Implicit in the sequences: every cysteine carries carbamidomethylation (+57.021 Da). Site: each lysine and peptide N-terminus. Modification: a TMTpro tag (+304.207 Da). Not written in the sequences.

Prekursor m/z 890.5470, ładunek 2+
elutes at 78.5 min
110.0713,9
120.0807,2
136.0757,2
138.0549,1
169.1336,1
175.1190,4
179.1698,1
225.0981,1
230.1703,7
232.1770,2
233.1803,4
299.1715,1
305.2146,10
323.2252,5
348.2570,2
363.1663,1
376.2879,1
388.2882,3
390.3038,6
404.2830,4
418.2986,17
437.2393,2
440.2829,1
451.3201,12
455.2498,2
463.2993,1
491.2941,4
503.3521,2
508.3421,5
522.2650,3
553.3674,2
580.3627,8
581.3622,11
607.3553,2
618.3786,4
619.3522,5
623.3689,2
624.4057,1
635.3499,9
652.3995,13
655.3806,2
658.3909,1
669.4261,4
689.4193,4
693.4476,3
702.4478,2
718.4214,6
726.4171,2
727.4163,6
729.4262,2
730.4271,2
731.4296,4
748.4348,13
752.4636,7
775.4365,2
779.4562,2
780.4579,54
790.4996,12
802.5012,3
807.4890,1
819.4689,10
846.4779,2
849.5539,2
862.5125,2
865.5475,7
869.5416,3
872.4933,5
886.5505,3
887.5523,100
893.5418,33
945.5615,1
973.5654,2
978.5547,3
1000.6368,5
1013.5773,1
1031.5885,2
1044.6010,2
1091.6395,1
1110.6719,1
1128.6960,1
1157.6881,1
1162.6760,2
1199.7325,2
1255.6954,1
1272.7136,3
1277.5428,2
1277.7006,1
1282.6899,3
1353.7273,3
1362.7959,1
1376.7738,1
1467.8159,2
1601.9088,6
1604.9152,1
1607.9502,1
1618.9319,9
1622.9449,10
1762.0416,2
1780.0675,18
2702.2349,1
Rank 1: LYAQIPPIEK
Confidence in the match: 99%
PTMs: only the fixed ones
Calculated monoisotopic mass: 1779.0792 Da
Matched intensity: 56%
Cleavages seen: 9 of 9
From protein: Dynein axonemal light chain 1 (Dnal1, A0A096MJZ0)
Protein positions: 30-39
Precursor neutral mass: 1779.079 Da
Residues whose order the peaks leave open: none
Labelled peaks:
136.08: imm. Y
305.21: cleaved tag
363.17: int(YAQ)
390.30: a1
418.30: b1
437.24: int(PPIE)
451.32: y1
553.37: a2
580.36: y2
581.36: b2
624.41: a3
652.40: b3
693.45: y3
752.46: a4
780.46: b4
790.50: y4
865.55: a5
869.54: y5-H2O
887.55: y5
893.54: b5
973.57: b6-NH3
1000.64: y6
1128.70: y7
1199.73: y8
1362.80: y9

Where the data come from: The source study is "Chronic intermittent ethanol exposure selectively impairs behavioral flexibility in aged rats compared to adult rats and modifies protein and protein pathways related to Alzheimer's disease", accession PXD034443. The sample was obtained from Rattus norvegicus. Sample details: material: hippocampus; time: aged (70 weeks old at start); tmt mix: ethanol gavage and water gavage rats; fraction: 13. The protease here was trypsin. The mass spectrometer used for acquisition was Q Exactive HF.